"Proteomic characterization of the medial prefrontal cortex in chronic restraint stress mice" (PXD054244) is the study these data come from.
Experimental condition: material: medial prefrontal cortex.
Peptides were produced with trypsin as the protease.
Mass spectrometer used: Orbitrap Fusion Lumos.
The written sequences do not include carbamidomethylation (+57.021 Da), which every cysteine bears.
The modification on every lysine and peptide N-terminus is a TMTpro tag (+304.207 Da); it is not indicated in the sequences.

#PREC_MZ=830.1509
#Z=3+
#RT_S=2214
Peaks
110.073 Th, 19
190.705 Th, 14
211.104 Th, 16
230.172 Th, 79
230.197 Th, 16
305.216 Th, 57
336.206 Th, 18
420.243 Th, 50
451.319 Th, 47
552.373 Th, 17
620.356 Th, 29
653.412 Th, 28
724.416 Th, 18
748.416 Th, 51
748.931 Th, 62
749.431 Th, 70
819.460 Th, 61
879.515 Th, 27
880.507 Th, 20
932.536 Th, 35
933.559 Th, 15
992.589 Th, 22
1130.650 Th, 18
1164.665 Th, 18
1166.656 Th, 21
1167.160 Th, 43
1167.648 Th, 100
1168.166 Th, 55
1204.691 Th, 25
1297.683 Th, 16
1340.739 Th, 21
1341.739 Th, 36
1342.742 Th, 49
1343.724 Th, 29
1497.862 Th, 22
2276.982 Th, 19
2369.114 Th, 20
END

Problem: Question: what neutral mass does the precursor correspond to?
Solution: In daltons, 2487.431, from (m/z − 1.00728) × 3.

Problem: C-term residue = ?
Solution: Residue: lysine (K).

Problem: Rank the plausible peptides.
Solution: DTVQALPVRPDLPETTK [99%]

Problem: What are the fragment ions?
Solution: 451.32 y1; 552.37 y2; 653.41 y3; 879.52 y5; 992.59 y6; 1204.69 y8; 420.24 b1; 620.36 b3; 748.42 b4; 819.46 b5; 932.54 b6; 748.93 b11 2+; 1342.74 y9-H2O; 1343.72 y9-NH3; 305.22 intact tag; 749.43 b11 2+ isotope

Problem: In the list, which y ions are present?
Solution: y1, y2, y3, y5, y6 and y8.

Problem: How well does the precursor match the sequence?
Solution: Calculated m/z: 830.1471; error: +4.6 ppm.

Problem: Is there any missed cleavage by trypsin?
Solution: No, none.

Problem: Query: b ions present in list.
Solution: b1, b3, b4, b5, b6 and b11.